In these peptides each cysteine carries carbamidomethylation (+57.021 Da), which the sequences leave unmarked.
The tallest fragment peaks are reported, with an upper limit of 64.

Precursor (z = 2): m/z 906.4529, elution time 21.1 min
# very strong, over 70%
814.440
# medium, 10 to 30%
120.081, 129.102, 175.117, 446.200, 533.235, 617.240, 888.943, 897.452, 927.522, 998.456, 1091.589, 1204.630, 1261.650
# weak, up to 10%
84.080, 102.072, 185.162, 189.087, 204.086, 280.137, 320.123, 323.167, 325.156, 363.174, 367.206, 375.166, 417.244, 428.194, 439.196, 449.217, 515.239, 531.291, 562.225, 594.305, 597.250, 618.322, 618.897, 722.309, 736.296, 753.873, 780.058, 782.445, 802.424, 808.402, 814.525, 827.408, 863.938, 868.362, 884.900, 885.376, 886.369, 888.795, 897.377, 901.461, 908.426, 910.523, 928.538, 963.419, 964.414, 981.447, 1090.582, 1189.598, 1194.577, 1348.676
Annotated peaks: y1 +R at 175.117; y4 +ELN at 531.291; y5 +S at 618.322; y7 +PV at 814.440; y8 +I at 927.522; y9 +Y at 1090.582; y10 +N at 1204.630; y11 +G at 1261.650; y12 +S at 1348.676; y14++ +GT at 753.873; y15++ +F at 827.408; b8 at 722.309; b9 +Y at 885.376; b10 +I at 998.456; b12 +PV at 1194.577; y10-NH3++ at 594.305; b5-H2O at 446.200; b6-H2O at 533.235; b9-NH3 at 868.362; b10-NH3 at 981.447; prec-H2O++ at 897.452; internal-TS at 189.087; immonium F at 120.081
Plausible peptides:
1. ASFGTSGNYIPVSELNR: confident
Molecular formula: C79H122N22O27; Monoisotopic mass: 1810.8850 Da; Mass error: +3.5 ppm; Explained intensity: 56%; Bond coverage: 11 of 16; Protein: Cylicin N-terminal domain-containing protein (LOC100062681, A0A3Q2IFN4); Organism: Equus caballus; Residues whose order the peaks leave open: A1-S2, G4-T5, P11-V12, E14-N16

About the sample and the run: The sample analysed here came from Equus caballus. Recorded for this sample: material: spermatozoa; method: reversed-phase UHPLC, positive ESI, Q-TOF, auto MS/MS, label-free. The digest was prepared with trypsin. For these spectra the fragmentation method was CID.